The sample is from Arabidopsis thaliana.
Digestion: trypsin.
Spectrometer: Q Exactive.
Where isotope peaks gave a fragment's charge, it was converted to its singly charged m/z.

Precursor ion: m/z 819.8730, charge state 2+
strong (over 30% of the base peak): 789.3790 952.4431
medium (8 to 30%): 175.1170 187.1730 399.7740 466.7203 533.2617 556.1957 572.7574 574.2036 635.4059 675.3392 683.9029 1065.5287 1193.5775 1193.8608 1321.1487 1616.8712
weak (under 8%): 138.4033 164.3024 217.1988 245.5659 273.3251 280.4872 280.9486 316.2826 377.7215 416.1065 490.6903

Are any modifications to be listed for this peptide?
No, none to report.

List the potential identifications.
ENSDQLYNAATQER
Match probability: 99%

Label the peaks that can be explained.
175.1170 y1; 533.2617 y4; 556.1957 b5-H2O; 574.2036 b5; 675.3392 y6; 789.3790 y7; 952.4431 y8; 1065.5287 y9; 1193.5775 y10

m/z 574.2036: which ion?
It is b5 at m/z 574.2036: the first 5 residues (ENSDQ), charge 1+.

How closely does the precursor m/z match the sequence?
m/z (calc) = 819.8713; error = +2.0 ppm.

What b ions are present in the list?
b5.

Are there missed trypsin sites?
No, none.